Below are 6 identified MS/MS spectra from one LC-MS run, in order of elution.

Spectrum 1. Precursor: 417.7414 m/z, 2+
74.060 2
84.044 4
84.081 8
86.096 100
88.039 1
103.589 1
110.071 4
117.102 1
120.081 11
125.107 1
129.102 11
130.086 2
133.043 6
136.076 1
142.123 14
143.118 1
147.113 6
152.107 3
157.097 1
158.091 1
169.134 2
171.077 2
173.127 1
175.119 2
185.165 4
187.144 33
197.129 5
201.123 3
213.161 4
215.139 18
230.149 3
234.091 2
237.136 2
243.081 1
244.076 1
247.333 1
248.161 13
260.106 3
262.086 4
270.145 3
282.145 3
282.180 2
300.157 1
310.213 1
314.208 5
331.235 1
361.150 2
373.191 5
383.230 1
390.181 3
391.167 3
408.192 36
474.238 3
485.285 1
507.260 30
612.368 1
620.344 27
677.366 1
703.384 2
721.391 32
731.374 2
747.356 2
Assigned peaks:
  147.113 y1 +K
  248.161 y2 +T
  408.192 y3 +C[+57.0215]
  507.260 y4 +V
  620.344 y5 +I
  721.391 y6 +T
  215.139 b2 +IT
  129.102 y1-H2O
  130.086 y1-NH3
  230.149 y2-H2O
  390.181 y3-H2O
  391.167 y3-NH3
  703.384 y6-H2O
  197.129 b2-H2O
  310.213 b3-H2O
  187.144 a2
  185.165 int IV-CO
  213.161 int IV
  234.091 int C[+57.0215]T-CO
  244.076 int C[+57.0215]T-H2O
  260.106 int VC[+57.0215]
  262.086 int C[+57.0215]T
  314.208 int TIV
  373.191 int IVC[+57.0215]
  474.238 int TIVC[+57.0215]
  74.060 imm(T)
  84.081 imm(K-NH3)
  86.096 imm(L/I)
  133.043 imm(C(cam))
Best hit: ITIVC[+57.0215]TK (0.99)
Modifications: carbamidomethylation on C5
Theoretical neutral mass: 833.4681 Da
Bonds covered: 6 of 6
Species: Toxoplasma gondii

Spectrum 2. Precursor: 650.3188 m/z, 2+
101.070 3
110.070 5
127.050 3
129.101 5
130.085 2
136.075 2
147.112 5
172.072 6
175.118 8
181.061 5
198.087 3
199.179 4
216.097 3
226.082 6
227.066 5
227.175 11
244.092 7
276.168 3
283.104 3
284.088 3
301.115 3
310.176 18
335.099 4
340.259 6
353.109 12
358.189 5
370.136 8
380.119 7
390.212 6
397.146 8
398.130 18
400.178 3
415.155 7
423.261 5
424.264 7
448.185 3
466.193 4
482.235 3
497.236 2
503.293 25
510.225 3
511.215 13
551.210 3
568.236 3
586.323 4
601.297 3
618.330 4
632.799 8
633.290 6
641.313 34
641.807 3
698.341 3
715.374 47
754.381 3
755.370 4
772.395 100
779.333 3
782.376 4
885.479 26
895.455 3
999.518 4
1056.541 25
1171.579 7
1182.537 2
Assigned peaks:
  175.118 y1 +R
  276.168 y2 +T
  390.212 y3 +N
  503.293 y4 +L
  618.330 y5 +D
  715.374 y6 +P
  358.189 y6^2
  772.395 y7 +G
  885.479 y8 +L
  999.518 y9 +N
  1056.541 y10 +G
  1171.579 y11 +D
  244.092 b2 +QD
  301.115 b3 +G
  415.155 b4 +N
  601.297 y5-NH3
  698.341 y6-NH3
  754.381 y7-H2O
  755.370 y7-NH3
  226.082 b2-H2O
  227.066 b2-NH3
  283.104 b3-H2O
  284.088 b3-NH3
  397.146 b4-H2O
  398.130 b4-NH3
  510.225 b5-H2O
  511.215 b5-NH3
  568.236 b6-NH3
  779.333 b8-H2O
  101.070 a1
  216.097 a2
  641.313 prec-H2O^2
  641.807 prec-NH3^2
  172.072 int GN
Best hit: QDGNLGPDLNTR (0.99)
Modifications: none
Theoretical neutral mass: 1298.6215 Da
Bonds covered: 11 of 11
Species: Toxoplasma gondii

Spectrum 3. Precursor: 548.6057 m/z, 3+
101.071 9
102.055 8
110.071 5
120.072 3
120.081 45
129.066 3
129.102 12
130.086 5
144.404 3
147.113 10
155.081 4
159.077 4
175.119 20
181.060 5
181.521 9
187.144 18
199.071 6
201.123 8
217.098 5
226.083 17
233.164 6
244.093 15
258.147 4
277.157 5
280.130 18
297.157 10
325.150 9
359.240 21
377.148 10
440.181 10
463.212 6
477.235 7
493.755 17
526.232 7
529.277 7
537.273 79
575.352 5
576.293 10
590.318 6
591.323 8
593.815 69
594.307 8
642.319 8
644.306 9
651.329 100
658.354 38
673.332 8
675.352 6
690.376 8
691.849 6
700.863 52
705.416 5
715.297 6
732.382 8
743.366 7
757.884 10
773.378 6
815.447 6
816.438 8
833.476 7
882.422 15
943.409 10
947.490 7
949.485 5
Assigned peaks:
  175.119 y1 +R
  359.240 y3 +AL
  658.354 y6 +PSD
  773.378 y7 +D
  493.755 y9^2 +GR
  537.273 y10^2 +S
  593.815 y11^2 +L
  651.329 y12^2 +D
  700.863 y13^2 +V
  757.884 y14^2 +N
  244.093 b2 +EN
  642.319 y12-H2O^2
  691.849 y13-H2O^2
  226.083 b2-H2O
  325.150 b3-H2O
  440.181 b4-H2O
  102.055 a1
  201.123 int LS
  258.147 int LSG
Best hit: ENVDLSGRDPSDALR (0.99)
Modifications: none
Theoretical neutral mass: 1642.7911 Da
Bonds covered: 10 of 14
Species: Toxoplasma gondii

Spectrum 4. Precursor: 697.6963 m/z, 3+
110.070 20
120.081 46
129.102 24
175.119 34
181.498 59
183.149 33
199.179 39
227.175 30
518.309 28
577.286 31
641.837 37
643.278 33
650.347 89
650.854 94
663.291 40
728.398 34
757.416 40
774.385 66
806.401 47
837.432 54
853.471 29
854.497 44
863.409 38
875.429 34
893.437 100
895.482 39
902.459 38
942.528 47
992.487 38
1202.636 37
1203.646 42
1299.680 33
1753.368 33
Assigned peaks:
  577.286 y5
  806.401 y7 +TQ
  893.437 y8 +S
  992.487 y9 +V
  1202.636 y11 +PL
  1299.680 y12 +P
  650.347 y12^2
  129.102 y1-H2O
  875.429 y8-H2O
  641.837 y12-NH3^2
  774.385 b9-H2O
  120.081 imm(F)
  650.854 y12^2 13C
  1203.646 y11 13C
Best hit: SGGAGTTFLPPLVSTQTNQSK (0.90)
Modifications: none
Theoretical neutral mass: 2090.0644 Da
Bonds covered: 6 of 20
Species: Toxoplasma gondii

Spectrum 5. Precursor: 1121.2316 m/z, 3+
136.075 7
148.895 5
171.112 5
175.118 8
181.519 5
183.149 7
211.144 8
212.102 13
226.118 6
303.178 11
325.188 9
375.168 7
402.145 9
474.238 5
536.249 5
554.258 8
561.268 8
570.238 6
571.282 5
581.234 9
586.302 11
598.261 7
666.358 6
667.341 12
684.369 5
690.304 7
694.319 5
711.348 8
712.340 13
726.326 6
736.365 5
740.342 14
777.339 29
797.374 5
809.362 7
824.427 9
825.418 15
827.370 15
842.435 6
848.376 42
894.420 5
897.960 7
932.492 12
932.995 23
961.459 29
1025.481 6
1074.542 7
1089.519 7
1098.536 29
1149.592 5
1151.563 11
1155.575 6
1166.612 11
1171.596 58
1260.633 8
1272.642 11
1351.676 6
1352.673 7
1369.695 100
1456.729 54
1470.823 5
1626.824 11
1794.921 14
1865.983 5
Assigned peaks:
  175.118 y1 +R
  303.178 y2 +Q
  561.268 y4 +EE
  690.304 y5 +E
  777.339 y6 +S
  848.376 y7 +A
  961.459 y8 +L
  1074.542 y9 +L
  1171.596 y10 +P
  586.302 y10^2
  1272.642 y11 +T
  1369.695 y12 +P
  1456.729 y13 +S
  1626.824 y15 +GL
  1794.921 y17 +PA
  897.960 y17^2
  1098.536 y21^2
  1260.633 y24^2 +PNL
  571.282 b6
  684.369 b7 +L
  842.435 b9 +SA
  1166.612 b12 +PNL
  1351.676 y12-H2O
  1352.673 y12-NH3
  1089.519 y21-H2O^2
  554.258 b6-NH3
  666.358 b7-H2O
  667.341 b7-NH3
  824.427 b9-H2O
  825.418 b9-NH3
  1149.592 b12-NH3
  171.112 int GL
  183.149 int LP-CO
  211.144 int LP
  212.102 int PN
  226.118 int PAG
  325.188 int PNL
  402.145 int PGC[+57.0215]S
  570.238 int PGC[+57.0215]SPA
Best hit: GNTQGLLSAPNLPGC[+57.0215]SPAGLSPTPLLASEEEQR (0.99)
Modifications: carbamidomethylation on C15
Theoretical neutral mass: 3360.6620 Da
Bonds covered: 18 of 32
Species: Toxoplasma gondii

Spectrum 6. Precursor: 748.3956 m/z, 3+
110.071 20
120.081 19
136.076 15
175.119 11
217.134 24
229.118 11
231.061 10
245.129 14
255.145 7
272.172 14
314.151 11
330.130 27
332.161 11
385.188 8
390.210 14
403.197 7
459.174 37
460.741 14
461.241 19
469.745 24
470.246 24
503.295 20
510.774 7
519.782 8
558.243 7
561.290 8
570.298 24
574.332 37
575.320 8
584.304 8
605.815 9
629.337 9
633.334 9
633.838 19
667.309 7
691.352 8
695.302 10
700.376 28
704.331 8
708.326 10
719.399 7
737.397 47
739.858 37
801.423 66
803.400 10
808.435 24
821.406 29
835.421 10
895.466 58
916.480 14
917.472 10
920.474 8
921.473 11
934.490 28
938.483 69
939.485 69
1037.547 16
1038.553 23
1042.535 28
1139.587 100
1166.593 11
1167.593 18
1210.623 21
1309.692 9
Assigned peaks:
  175.119 y1 +R
  390.210 y3 +TN
  503.295 y4 +L
  574.332 y5 +A
  737.397 y6 +Y
  808.435 y7 +A
  895.466 y8 +S
  1042.535 y9 +F
  1139.587 y10 +P
  570.298 y10^2
  1210.623 y11 +A
  605.815 y11^2
  1309.692 y12 +V
  708.326 b6
  821.406 b7 +L
  934.490 b8 +L
  561.290 y10-H2O^2
  803.400 b7-H2O
  916.480 b8-H2O
  917.472 b8-NH3
  217.134 int PF-CO
  245.129 int PF
  314.151 int PFS-H2O
  332.161 int PFS
  403.197 int APFS
  120.081 imm(F)
  136.076 imm(Y)
Best hit: VSQYTELLVAPFSAYALTNR (0.99)
Modifications: none
Theoretical neutral mass: 2242.1634 Da
Bonds covered: 13 of 19
Species: Toxoplasma gondii

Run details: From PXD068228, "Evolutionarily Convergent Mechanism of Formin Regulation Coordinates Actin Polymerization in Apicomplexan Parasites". Source organism: Toxoplasma gondii ME49. Sample conditions: strain: ME49; extract: in-gel tryptic digest. Digestion was done with trypsin. Measured on Orbitrap Eclipse.